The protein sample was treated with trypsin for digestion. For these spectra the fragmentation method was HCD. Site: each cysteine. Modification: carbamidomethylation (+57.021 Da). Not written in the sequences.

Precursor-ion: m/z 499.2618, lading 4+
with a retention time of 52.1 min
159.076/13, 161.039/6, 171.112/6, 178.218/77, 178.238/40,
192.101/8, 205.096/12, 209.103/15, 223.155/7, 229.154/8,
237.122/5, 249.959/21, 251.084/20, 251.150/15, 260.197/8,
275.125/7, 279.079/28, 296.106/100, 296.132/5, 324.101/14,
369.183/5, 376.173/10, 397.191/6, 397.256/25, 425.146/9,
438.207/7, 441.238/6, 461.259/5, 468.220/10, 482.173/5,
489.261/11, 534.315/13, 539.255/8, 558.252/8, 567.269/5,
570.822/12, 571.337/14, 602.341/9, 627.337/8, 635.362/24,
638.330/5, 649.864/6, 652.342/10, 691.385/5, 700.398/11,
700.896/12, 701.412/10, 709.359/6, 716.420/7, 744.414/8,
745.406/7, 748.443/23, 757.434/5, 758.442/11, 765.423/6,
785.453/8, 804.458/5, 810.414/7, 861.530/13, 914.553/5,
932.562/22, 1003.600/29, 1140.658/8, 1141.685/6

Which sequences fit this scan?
{"CYTGLTSAHAALLTHHLK": 0.99}

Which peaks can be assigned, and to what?
296.106 → a2
1003.600 → y9
397.256 → y3
635.362 → y5
748.443 → y6
932.562 → y8
324.101 → b2
534.315 → y4
861.530 → y7
700.896 → y13^2 isotope
700.398 → y13^2
376.173 → THH internal
425.146 → b3
1140.658 → y10
785.453 → y15^2
558.252 → b11-H2O^2
260.197 → y2
649.864 → y12^2
482.173 → b4
691.385 → y13-H2O^2
914.553 → y8-H2O

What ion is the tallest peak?
Identity of m/z 296.106: a2 - the first 2 residues (CY), charge 1+, minus CO.